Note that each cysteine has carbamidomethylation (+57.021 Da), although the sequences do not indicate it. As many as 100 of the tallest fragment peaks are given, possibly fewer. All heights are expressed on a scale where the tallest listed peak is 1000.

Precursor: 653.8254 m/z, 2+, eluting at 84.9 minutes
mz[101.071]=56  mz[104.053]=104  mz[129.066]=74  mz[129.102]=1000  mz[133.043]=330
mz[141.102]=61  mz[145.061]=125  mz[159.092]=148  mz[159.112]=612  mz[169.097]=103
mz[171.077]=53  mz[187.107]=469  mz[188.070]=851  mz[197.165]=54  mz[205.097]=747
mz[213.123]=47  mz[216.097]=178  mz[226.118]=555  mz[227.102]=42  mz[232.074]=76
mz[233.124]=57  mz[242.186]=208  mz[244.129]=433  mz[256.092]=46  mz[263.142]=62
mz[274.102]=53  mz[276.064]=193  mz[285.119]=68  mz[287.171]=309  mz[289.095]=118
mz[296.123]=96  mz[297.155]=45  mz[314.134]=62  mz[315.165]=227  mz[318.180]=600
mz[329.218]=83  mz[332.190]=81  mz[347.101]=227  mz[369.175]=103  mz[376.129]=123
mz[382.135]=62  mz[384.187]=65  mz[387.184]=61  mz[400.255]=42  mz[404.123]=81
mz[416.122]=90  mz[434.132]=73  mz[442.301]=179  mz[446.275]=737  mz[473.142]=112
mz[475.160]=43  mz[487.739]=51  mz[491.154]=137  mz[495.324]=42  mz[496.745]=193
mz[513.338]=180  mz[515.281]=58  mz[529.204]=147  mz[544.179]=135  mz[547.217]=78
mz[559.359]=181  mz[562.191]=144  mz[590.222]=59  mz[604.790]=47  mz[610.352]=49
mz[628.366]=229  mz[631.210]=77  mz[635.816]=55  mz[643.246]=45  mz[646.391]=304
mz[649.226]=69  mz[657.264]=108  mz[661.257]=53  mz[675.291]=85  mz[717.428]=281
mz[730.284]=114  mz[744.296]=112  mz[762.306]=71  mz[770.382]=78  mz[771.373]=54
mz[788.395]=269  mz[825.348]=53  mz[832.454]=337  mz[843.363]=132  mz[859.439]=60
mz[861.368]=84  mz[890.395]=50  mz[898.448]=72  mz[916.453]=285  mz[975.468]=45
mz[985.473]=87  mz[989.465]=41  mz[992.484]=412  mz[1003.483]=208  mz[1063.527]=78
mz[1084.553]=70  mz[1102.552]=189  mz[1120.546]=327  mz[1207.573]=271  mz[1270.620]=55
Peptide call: VSGACDASIKLW [0.99]
Precursor error: -1.9 ppm
Matched intensity: 62%
Cleavages seen: 11 of 11
Protein match: Guanine nucleotide-binding protein G(I)/G(S)/G(T) subunit beta-2 (GNB2, P62879)
Protein's organism: Homo sapiens
Observed mass: 1305.636 Da
Residues the ladder does not order: none
Explained peaks: 101.071 int(GA-CO), 129.066 int(GA), 133.043 imm C(cam), 145.061 int(SG), 159.092 imm W, 159.112 a2, 169.097 b2-H2O, 187.107 b2, 205.097 y1, 216.097 int(SGA), 226.118 b3-H2O, 232.074 int(AC), 242.186 int(IK), 244.129 b3, 256.092 int(DAS-H2O), 274.102 int(DAS), 276.064 int(CD), 287.171 a4, 289.095 int(GAC), 297.155 b4-H2O, 315.165 b4, 318.180 y2, 329.218 int(SIK), 347.101 int(ACD), 376.129 int(SGAC), 387.184 int(DASI), 400.255 int(ASIK), 404.123 int(GACD), 434.132 int(CDAS), 442.301 int(SIKL), 446.275 y3, 487.739 y8-H2O(2+), 496.745 y8(2+), 559.359 y4, 590.222 b6, 643.246 b7-H2O, 646.391 y5, 661.257 b7, 717.428 y6, 730.284 b8-H2O, 832.454 y7, 843.363 b9-H2O, 861.368 b9, 989.465 b10, 992.484 y8, 1063.527 y9, 1102.552 b11, 1120.546 y10, 1207.573 y11

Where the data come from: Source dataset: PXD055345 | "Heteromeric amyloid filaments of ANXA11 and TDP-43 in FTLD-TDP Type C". Material from Homo sapiens was analysed. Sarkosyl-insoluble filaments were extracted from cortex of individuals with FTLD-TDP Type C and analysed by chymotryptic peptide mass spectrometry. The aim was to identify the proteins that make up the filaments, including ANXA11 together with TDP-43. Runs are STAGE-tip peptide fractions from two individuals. Sample details: material: prefrontal cortex, sarkosyl-insoluble filament extract; clinical group: FTLD-TDP type C; extract: sarkosyl-insoluble, chymotrypsin digest; fraction: 1. The proteins were cleaved with chymotrypsin. Run on Q Exactive Plus, fragmented with HCD.